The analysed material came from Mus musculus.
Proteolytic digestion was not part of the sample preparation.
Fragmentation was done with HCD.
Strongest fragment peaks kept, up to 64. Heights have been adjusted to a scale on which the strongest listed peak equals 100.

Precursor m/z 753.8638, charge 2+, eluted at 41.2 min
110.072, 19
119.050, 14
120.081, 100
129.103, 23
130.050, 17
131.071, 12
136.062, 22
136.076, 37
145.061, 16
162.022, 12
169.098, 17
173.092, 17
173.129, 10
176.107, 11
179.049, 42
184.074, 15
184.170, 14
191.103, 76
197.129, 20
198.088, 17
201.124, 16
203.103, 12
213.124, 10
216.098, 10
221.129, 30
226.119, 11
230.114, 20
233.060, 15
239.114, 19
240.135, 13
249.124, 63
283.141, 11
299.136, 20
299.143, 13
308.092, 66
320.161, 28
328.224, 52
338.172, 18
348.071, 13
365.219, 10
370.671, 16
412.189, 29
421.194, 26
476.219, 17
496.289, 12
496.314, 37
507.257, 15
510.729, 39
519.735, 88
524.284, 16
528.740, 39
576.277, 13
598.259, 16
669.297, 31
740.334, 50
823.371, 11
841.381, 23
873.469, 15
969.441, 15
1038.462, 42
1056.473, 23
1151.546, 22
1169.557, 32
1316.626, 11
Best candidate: HTGSSGAAATQSLFTA (99%)
Modified residues: none
Theoretical neutral mass: 1505.7110 Da
Error: +1.3 ppm
Share of listed intensity explained: 60%
Backbone bonds with an ion: 9 of 15
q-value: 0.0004
Source protein: Fructose-bisphosphate aldolase B (Aldob, Q91Y97)
Residues: 345-360
Taxon: Mus musculus
Observed mass: 1505.713 Da
Residues the ladder does not order: H1-T2, G3-A7, T15-A16
Assigned peaks:
110.072, 19 "imm H"
119.050, 14 "?"
120.081, 100 "imm F"
129.103, 23 "?"
130.050, 17 "?"
131.071, 12 "?"
136.062, 22 "?"
136.076, 37 "?"
145.061, 16 "internal-GS"
162.022, 12 "?"
169.098, 17 "?"
173.092, 17 "y2-H2O+"
173.129, 10 "internal-SL-CO"
176.107, 11 "?"
179.049, 42 "?"
184.074, 15 "?"
184.170, 14 "?"
191.103, 76 "y2+"
197.129, 20 "?"
198.088, 17 "internal-QS-H2O"
201.124, 16 "internal-SL"
203.103, 12 "?"
213.124, 10 "?"
216.098, 10 "internal-QS"
221.129, 30 "internal-FT-CO"
226.119, 11 "?"
230.114, 20 "internal-TQ"
233.060, 15 "?"
239.114, 19 "b2+"
240.135, 13 "?"
249.124, 63 "internal-FT"
283.141, 11 "?"
299.136, 20 "?"
299.143, 13 "?"
308.092, 66 "?"
320.161, 28 "y3-H2O+"
328.224, 52 "?"
338.172, 18 "y3+"
348.071, 13 "?"
365.219, 10 "?"
370.671, 16 "b9++"
412.189, 29 "b10-H2O++"
421.194, 26 "b10++"
476.219, 17 "b11-H2O++"
496.289, 12 "?"
496.314, 37 "?"
507.257, 15 "?"
510.729, 39 "?"
519.735, 88 "b12-H2O++"
524.284, 16 "?"
528.740, 39 "b12++"
576.277, 13 "b13-H2O++"
598.259, 16 "b7+"
669.297, 31 "b8+"
740.334, 50 "b9+"
823.371, 11 "b10-H2O+"
841.381, 23 "b10+"
873.469, 15 "?"
969.441, 15 "b11+"
1038.462, 42 "b12-H2O+"
1056.473, 23 "b12+"
1151.546, 22 "b13-H2O+"
1169.557, 32 "b13+"
1316.626, 11 "b14+"